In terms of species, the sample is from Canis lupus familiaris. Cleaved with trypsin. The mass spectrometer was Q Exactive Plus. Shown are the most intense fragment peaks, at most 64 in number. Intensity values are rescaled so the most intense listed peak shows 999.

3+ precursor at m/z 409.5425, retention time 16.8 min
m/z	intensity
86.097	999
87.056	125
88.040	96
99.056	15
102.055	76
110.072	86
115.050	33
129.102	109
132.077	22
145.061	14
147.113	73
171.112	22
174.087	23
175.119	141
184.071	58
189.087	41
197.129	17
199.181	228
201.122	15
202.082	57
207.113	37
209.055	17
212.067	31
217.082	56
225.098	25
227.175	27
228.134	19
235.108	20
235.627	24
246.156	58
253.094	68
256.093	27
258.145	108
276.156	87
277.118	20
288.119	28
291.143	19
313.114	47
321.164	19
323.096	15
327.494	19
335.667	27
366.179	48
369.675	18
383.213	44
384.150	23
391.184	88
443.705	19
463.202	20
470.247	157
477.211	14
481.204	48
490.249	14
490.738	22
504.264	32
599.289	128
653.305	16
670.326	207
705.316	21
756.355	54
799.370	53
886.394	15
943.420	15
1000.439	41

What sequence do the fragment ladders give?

The precursor sits at m/z 409.5425 with charge 3+, so the neutral mass is 1225.606 Da.

y ions: C-terminus first, starting mass water plus a proton (19.018):
y1 175.119: +156.101 = R
y2 246.156: +71.037 = A
y3 383.213: +137.057 = H
y4 470.247: +87.034 = S
y5 599.289: +129.042 = E
y6 670.326: +71.037 = A
y7 799.370: +129.044 = E
y8 886.394: +87.024 = S
y9 943.420: +57.026 = G
y10 1000.439: +57.019 = G
The gap from the last y ion to the whole peptide (MH+) is 226.17, which corresponds to a mass that would fit L/I + L/I

The steps fix [226.17 Da]GGSEAESHAR, where a mass stands for residues that they leave open.

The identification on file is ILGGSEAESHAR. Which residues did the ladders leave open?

226.17: IL, 226.168 by calculation
Whole peptide: calculated 1225.605 Da, measured 1225.606.

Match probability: 99%
Peak assignments: 86.097 imm. L/I, 87.056 int GG-28, 102.055 imm. E, 110.072 imm. H, 115.050 int GG, 145.061 int GS, 171.112 int LG, 175.119 y1, 184.071 int GGS-18, 189.087 int SE-28, 199.181 a2, 202.082 int GGS, 217.082 int SE, 225.098 int SH, 227.175 b2, 228.134 int LGG, 235.627 y4^2+, 246.156 y2, 288.119 int SEA, 291.143 y5-18^2+, 335.667 y6^2+, 383.213 y3, 391.184 y7-18^2+, 443.705 y8^2+, 470.247 y4, 599.289 y5, 653.305 y6-17, 670.326 y6, 799.370 y7, 886.394 y8, 943.420 y9, 1000.439 y10